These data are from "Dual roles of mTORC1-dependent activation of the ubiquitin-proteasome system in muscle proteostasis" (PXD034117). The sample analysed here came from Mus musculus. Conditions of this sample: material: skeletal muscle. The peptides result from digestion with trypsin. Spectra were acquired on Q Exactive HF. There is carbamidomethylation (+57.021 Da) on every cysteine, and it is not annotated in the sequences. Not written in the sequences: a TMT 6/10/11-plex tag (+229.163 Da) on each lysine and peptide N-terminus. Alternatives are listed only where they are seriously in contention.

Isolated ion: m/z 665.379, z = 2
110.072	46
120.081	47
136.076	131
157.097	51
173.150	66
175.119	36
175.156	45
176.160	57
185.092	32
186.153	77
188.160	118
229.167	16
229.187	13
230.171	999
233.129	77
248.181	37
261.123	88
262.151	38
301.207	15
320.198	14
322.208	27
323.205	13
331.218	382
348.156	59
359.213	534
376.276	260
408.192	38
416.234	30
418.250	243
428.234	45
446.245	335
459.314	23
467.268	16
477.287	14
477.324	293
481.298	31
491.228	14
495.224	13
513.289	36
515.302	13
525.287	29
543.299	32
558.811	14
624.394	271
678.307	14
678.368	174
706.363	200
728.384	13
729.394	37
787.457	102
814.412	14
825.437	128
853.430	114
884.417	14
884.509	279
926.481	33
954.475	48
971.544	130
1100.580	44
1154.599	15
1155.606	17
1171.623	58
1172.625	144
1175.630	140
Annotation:
m/z 376.276: y1
m/z 477.324: y2
m/z 624.394: y3
m/z 787.457: y4
m/z 884.509: y5
m/z 971.544: y6
m/z 359.213: b1
m/z 446.245: b2
m/z 543.299: b3
m/z 706.363: b4
m/z 853.430: b5
m/z 954.475: b6
m/z 459.314: y2-H2O
m/z 428.234: b2-H2O
m/z 525.287: b3-H2O
m/z 331.218: a1
m/z 418.250: a2
m/z 515.302: a3
m/z 678.368: a4
m/z 825.437: a5
m/z 926.481: a6
m/z 157.097: internal SP-CO
m/z 185.092: internal SP
m/z 233.129: internal PY-CO
m/z 261.123: internal PY
m/z 348.156: internal SPY
m/z 408.192: internal PYF
m/z 495.224: internal SPYF
m/z 120.081: imm F
m/z 136.076: imm Y
m/z 230.171: tag ion
What it could be:
* ESPYFTK (0.99)
Modified residues: only the fixed ones; Chemical formula: C57[13C]8H98N10[15N]2O17; Organism: Mus musculus; Neutral mass: 1328.743 Da; Residues whose order the peaks leave open: none